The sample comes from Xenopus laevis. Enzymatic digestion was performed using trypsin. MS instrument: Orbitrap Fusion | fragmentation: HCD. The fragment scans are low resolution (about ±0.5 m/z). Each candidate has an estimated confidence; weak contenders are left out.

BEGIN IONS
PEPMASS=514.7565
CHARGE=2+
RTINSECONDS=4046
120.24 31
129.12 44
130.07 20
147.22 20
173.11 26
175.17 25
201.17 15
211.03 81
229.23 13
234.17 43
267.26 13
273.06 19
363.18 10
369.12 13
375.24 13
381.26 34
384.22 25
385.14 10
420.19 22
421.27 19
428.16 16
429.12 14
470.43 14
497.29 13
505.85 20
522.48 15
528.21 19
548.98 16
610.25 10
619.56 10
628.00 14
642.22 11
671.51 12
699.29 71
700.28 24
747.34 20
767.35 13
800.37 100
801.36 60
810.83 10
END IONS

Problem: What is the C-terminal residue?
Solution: It is lysine (K).

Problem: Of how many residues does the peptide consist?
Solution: Residues: 9.

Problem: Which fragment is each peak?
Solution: {"imm F": 120.24, "y1-H2O": 129.12, "y1": 147.22, "a2": 201.17, "b2-H2O": 211.03, "b2": 229.23, "y2": 234.17, "y3-H2O": 363.18, "b4-H2O": 369.12, "y3": 381.26, "precursor-H2O 2+": 505.85, "y4": 528.21, "y5": 642.22, "y6": 699.29, "y6 isotope": 700.28, "a7": 767.35, "y7": 800.37, "y7 isotope": 801.36}

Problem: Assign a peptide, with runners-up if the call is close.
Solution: (ac)-SVTGNFFSK - secure

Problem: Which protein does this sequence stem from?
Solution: SKA complex subunit 3 (ska3, B1H1S4), residues 2 to 10; it is shared, with other genes numbering 1.